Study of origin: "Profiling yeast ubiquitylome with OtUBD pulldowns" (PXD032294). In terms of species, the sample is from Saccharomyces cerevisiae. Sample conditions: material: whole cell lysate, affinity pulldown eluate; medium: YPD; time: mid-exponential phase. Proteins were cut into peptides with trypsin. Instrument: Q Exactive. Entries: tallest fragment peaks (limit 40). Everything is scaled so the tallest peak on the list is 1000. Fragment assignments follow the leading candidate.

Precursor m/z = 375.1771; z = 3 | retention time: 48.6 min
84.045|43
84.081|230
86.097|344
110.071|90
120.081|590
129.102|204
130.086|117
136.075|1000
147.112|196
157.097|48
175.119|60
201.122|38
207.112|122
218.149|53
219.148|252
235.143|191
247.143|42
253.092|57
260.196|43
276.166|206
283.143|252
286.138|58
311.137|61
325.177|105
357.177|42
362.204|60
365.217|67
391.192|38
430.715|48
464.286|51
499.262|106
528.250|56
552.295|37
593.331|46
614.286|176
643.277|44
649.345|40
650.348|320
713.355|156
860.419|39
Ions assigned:
| m/z | ion |
|---|---|
| 110.07 | H immonium |
| 120.08 | F immonium |
| 136.08 | Y immonium |
| 175.12 | y1 |
| 207.11 | a2 |
| 276.17 | y2 |
| 391.19 | y3 |
| 528.25 | y4 |
| 643.28 | y5 |
Top candidate: AYFVDHN(deam)TR
ID confidence: moderate